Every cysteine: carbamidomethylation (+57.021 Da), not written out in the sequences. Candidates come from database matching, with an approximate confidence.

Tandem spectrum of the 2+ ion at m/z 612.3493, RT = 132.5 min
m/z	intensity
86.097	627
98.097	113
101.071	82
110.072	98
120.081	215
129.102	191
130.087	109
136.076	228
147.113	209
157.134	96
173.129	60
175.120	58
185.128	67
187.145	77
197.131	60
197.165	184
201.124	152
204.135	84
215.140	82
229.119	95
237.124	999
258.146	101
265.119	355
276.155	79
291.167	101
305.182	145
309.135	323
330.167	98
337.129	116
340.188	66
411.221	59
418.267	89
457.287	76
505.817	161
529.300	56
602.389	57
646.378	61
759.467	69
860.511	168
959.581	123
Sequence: TYVTLDILSAK
Reliability: 99%
Precursor mass error: +2.6 ppm
Cleavages seen: 7 of 10
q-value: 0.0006
Source protein: Transthyretin-like protein 15 (ttr-15, Q22288)
Protein positions: 115-125
Species: Caenorhabditis elegans
Cleavage: one end was not made by the enzyme
Stretches of unproven order: T1-Y2, D6-I7, S9-A10
Peak identities:
86.097	627	imm L/I
98.097	113	n/a
101.071	82	n/a
110.072	98	n/a
120.081	215	n/a
129.102	191	y1-H2O+
130.087	109	y1-NH3+
136.076	228	imm Y
147.113	209	y1+
157.134	96	n/a
173.129	60	n/a
175.120	58	n/a
185.128	67	n/a
187.145	77	int TL-CO
197.131	60	int TL-H2O
197.165	184	n/a
201.124	152	y2-NH3+
204.135	84	n/a
215.140	82	int TL
229.119	95	int LD
237.124	999	a2+
258.146	101	n/a
265.119	355	b2+
276.155	79	n/a
291.167	101	n/a
305.182	145	y3+
309.135	323	n/a
330.167	98	int TLD
337.129	116	n/a
340.188	66	n/a
411.221	59	n/a
418.267	89	y4+
457.287	76	n/a
505.817	161	n/a
529.300	56	n/a
602.389	57	n/a
646.378	61	y6+
759.467	69	y7+
860.511	168	y8+
959.581	123	y9+

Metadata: The study's record names Caenorhabditis elegans and Homo sapiens. Digestion enzyme: trypsin. Spectra were recorded on Q Exactive HF using HCD fragmentation.